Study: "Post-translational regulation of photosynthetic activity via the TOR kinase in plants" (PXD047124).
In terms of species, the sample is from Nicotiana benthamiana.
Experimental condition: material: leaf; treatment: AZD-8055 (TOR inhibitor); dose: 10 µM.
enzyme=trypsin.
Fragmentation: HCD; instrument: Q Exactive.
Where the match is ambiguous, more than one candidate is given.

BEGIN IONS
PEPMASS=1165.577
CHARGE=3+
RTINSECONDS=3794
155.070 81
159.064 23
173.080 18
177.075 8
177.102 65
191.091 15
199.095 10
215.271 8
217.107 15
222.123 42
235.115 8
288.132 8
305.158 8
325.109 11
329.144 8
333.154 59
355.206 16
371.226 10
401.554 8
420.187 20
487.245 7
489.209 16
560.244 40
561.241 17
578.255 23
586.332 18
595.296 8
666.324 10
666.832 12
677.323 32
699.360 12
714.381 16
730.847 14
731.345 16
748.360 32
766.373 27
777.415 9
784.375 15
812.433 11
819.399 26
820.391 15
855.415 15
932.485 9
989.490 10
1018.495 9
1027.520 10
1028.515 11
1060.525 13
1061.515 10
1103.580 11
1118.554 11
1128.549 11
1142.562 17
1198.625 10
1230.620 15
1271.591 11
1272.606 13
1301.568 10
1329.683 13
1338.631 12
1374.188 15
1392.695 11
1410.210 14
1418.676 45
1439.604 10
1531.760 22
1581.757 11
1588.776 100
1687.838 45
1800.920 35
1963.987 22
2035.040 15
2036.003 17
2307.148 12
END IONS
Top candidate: [Carbamidomethyl]-FQSSAVAALQEAAEAYLVGLFEDTNLC[Carbamidomethyl]AIHAK (prob. 75%); or none of these (prob. 25%)
Fragment matches: 355.206 (y3), 699.360 (y6), 812.433 (y7), 1027.520 (y9), 1142.562 (y10), 1271.591 (y11), 1418.676 (y12), 766.373 (y13^2+), 1588.776 (y14), 1687.838 (y15), 1800.920 (y16), 2035.040 (y18), 1374.188 (y25^2+), 333.154 (b2), 420.187 (b3), 578.255 (b5), 677.323 (b6), 748.360 (b7), 819.399 (b8), 932.485 (b9), 1060.525 (b10), 1531.760 (b15), 1963.987 (b19), 1329.683 (y24-H2O^2+), 489.209 (b4-H2O), 560.244 (b5-H2O), 561.241 (b5-NH3), 731.345 (b7-NH3), 177.102 (a1), 305.158 (a2), 329.144 (int. QEA), 1028.515 (y9 isotope), 1272.606 (y11 isotope)